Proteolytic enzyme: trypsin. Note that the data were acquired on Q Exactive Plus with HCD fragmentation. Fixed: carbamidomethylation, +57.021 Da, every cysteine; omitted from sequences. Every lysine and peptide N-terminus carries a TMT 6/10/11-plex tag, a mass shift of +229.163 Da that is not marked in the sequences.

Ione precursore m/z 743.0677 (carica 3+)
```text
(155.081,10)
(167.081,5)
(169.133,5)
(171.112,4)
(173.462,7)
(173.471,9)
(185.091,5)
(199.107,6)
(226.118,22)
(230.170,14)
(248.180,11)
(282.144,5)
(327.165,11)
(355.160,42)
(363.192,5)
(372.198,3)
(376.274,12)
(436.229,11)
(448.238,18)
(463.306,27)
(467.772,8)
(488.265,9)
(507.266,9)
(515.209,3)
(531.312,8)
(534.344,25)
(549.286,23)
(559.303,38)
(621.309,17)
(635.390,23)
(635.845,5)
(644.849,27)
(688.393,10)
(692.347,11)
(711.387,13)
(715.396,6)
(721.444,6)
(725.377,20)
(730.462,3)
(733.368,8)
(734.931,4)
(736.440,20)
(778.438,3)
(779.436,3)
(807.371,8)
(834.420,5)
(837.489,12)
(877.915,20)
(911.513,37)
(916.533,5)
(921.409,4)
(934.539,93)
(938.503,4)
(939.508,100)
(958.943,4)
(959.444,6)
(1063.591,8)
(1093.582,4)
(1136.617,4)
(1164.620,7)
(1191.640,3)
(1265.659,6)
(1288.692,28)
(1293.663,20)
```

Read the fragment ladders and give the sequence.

The precursor appears at m/z 743.0677 with charge 3+; its neutral mass is 2226.181 Da.

y ions in order from the C-terminus, measured from water plus a proton (19.018):
y1 376.274: +357.256 = K(+229.16)
y2 463.306: +87.032 = S
y3 534.344: +71.038 = A
y4 635.390: +101.046 = T
y5 736.440: +101.050 = T
y6 837.489: +101.049 = T
y7 934.539: +97.050 = P
y8 1063.591: +129.052 = E
y? 1191.640: +128.049 = possibly Q, or A + G
y? 1288.692: +97.052 = P
From: last y ion; to: whole peptide (MH+); difference: 938.50 = a gap, left open

b ions, from the N-terminus, starting at a proton (1.007):
b? 488.265: +487.258 = a mass that would fit E + E, after taking off the terminal +229.16
b? 559.303: +71.038 = A
b? 939.508: +380.205 = a gap, left open
b? 1093.582: +154.074 = possibly G + P
b? 1164.620: +71.038 = A
b? 1293.663: +129.043 = E

From b 1093.582, y 1191.640 and the neutral mass: 57.03 = G

From these steps alone: <gap 487.258>A<gap 380.205>PGAEPTTTASK.

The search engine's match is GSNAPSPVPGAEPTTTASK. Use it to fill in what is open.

- (tmt)-GSN: calculated 487.259, observed 487.258
- PSPV: calculated 380.206, observed 380.205
Total: 2226.190 Da calculated, 2226.181 Da from the precursor.

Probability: 0.99
Matched peaks: {"155.081": "PG internal", "167.081": "PS-H2O internal", "171.112": "PT-CO internal", "185.091": "PS internal", "199.107": "PT internal", "226.118": "PGA internal", "230.170": "intact tag", "282.144": "PSP internal", "355.160": "PGAE internal", "376.274": "y1", "463.306": "y2", "467.772": "y7++", "488.265": "b3", "531.312": "a4", "534.344": "y3", "559.303": "b4", "635.390": "y4", "635.845": "y11-H2O++", "644.849": "y11++", "725.377": "b6-H2O", "736.440": "y5", "837.489": "y6", "911.513": "a8", "916.533": "y7-H2O", "934.539": "y7", "939.508": "b8", "1063.591": "y8", "1093.582": "b10", "1136.617": "a11", "1164.620": "b11", "1191.640": "y10", "1265.659": "a12", "1288.692": "y11", "1293.663": "b12"}